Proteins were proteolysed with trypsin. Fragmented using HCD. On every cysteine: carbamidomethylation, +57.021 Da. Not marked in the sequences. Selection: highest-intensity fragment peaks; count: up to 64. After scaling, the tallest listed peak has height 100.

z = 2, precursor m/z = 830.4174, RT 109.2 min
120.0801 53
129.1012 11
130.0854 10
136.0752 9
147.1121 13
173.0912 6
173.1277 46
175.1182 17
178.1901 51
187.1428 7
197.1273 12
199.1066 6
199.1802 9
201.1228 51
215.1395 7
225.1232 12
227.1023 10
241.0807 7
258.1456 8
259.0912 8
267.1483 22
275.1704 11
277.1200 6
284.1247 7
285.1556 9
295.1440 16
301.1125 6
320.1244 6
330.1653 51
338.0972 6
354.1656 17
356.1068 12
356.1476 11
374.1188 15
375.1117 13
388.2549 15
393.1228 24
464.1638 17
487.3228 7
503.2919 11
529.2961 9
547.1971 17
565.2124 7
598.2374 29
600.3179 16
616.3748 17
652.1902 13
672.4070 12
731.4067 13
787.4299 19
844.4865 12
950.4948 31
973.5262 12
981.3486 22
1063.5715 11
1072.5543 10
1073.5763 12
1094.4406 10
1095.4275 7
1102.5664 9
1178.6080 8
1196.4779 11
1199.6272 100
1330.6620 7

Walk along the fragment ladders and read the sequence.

Converting the precursor at m/z 830.4174 (2+) to neutral mass gives 1658.820 Da.

Reading the y ions from the C-terminus, with water plus a proton (19.018) as the start:
y1 175.1182: +156.1004 = R
y ion 503.2919: +328.1737 = a gap (residues unknown)
y ion 616.3748: +113.0829 = L/I
y ion 731.4067: +115.0319 = D
y ion 844.4865: +113.0798 = L/I
y ion 973.5262: +129.0397 = E
y ion 1102.5664: +129.0402 = E
y ion 1199.6272: +97.0608 = P
y ion 1330.6620: +131.0348 = M
From the final y ion to the whole peptide (MH+): 329.17 = a gap (residues unknown)

The b-ion series, read from the N-terminus, with a start of 1.007 (one proton):
b2 201.1228: +200.1155 = possibly L/I + S, or T + V (order not shown)
b3 330.1653: +129.0425 = E

Partial sequence: [200.1155 Da]EMPEELDL[328.1737 Da]R. Each L may be isoleucine.

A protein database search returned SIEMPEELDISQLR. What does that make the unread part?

200.1155: SI, 200.116 by calculation
328.1737: SQL, 328.175 by calculation
The whole peptide comes to 1658.819 Da, against 1658.820 measured.

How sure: 0.99
Matched peaks:
1199.6272 → y10
330.1653 → b3
201.1228 → b2
173.1277 → a2
175.1182 → y1
616.3748 → y5
600.3179 → y10^2
731.4067 → y6
973.5262 → y8
844.4865 → y7
503.2919 → y4
1102.5664 → y9
1330.6620 → y11